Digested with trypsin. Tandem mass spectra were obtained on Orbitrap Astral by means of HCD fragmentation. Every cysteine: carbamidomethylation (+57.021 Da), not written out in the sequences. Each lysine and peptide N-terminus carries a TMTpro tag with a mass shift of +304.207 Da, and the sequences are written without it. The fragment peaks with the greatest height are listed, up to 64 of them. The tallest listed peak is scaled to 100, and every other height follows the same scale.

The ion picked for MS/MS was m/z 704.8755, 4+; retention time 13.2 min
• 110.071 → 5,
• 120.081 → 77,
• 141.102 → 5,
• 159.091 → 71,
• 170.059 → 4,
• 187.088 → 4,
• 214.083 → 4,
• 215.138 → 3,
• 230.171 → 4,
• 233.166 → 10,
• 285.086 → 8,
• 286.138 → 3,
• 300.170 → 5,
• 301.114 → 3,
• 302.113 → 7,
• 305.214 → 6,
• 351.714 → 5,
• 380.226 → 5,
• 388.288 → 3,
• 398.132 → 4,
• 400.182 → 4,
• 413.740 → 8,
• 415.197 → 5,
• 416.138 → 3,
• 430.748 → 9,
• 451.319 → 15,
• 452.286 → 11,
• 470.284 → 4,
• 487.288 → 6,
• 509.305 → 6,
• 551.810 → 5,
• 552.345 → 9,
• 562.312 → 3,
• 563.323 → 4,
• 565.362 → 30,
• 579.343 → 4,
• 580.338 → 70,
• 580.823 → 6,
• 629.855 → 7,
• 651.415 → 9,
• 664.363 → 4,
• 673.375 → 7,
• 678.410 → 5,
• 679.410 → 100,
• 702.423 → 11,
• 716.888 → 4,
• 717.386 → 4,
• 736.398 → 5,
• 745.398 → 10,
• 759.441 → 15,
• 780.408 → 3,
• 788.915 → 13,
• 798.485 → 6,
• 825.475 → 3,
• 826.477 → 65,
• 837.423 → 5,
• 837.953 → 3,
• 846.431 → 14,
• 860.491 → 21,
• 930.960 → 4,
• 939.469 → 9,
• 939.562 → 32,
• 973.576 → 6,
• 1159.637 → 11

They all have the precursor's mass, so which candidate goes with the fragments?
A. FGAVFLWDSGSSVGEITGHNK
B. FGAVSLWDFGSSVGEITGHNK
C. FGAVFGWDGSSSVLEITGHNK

A fits best.

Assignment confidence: firm, 99%
Interpreted peaks:
110.07: imm. H
120.08: imm. F
159.09: imm. W
215.14: internal-IT
286.14: internal-VGE
300.17: internal-LW
302.11: internal-WD
305.21: tag ion
351.71: y3++
380.23: y4++
415.20: internal-LWD
430.75: y5++
451.32: y1
452.29: b1
487.29: y6++
509.31: b2
551.81: y7++
552.35: a3
565.36: y2
580.34: b3
629.86: y9++
651.42: a4
664.36: y10-H2O++
673.38: y10++
679.41: b4
702.42: y3
716.89: y11++
717.39: y11++ isotope
736.40: y12-H2O++
745.40: y12++
759.44: y4
780.41: y13-NH3++
788.92: y13++
798.49: a5
826.48: b5
837.42: y14-H2O++
846.43: y14++
860.49: y5
930.96: y15-NH3++
939.47: y15++
939.56: b6
973.58: y6
1159.64: y8